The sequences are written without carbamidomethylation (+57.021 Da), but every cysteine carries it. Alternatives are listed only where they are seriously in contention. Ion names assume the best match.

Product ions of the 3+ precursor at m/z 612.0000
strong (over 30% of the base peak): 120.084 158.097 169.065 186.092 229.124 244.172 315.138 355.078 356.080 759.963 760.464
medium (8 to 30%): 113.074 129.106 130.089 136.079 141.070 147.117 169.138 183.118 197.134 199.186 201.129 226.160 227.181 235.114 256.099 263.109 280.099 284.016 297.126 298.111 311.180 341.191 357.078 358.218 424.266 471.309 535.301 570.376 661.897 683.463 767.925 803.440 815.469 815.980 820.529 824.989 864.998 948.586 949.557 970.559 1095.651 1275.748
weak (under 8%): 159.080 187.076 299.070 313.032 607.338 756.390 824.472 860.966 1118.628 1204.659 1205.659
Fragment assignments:
  949.56 y(8)
Best match: NAEPVNLFQHLVLN[Deamidated]PK
Reliability: unlikely
Alternative assignments: NAEPVNLFQHLVLNPK picked at isotope +1 (unlikely); NAEPVNLFQ[Deamidated]HLVLNPK (unlikely); NAEPVN[Deamidated]LFQHLVLNPK (unlikely)
Observed mass: 1832.978 Da

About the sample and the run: The specimen is from Homo sapiens. The peptides result from digestion with trypsin. How were the ions fragmented? By HCD.